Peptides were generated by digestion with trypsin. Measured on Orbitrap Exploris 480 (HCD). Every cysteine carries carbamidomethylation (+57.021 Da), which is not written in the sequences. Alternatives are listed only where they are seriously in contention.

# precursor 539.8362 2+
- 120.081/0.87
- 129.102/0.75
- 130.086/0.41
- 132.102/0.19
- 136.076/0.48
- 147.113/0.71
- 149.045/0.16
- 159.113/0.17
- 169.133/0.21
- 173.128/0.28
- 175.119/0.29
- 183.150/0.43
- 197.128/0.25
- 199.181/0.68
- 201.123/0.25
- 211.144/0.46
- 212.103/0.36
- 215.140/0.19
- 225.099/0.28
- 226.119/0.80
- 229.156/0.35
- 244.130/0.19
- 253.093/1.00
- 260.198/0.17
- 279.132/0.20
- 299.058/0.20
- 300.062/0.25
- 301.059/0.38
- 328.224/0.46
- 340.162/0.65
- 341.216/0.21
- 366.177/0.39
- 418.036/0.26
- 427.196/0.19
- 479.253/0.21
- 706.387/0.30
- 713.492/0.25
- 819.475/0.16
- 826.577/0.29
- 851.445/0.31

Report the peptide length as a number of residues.
The peptide has 9 residues.

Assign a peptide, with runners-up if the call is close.
DHLLLNLLK (prob. 0.99)

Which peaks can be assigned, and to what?
y1 +K (147.113) | y2 +L (260.198) | y6 (713.492) | y7 +L (826.577) | b2 +DH (253.093) | b3 +L (366.177) | b6 +LLN (706.387) | b7 +L (819.475) | y1-H2O (129.102) | y1-NH3 (130.086) | a2 (225.099) | int. LLN (341.216)

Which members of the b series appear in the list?
b2, b3, b6 and b7.

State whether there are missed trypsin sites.
Zero.

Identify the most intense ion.
m/z 253.093 is identified as b2, representing the first 2 residues (DH), charge 1+.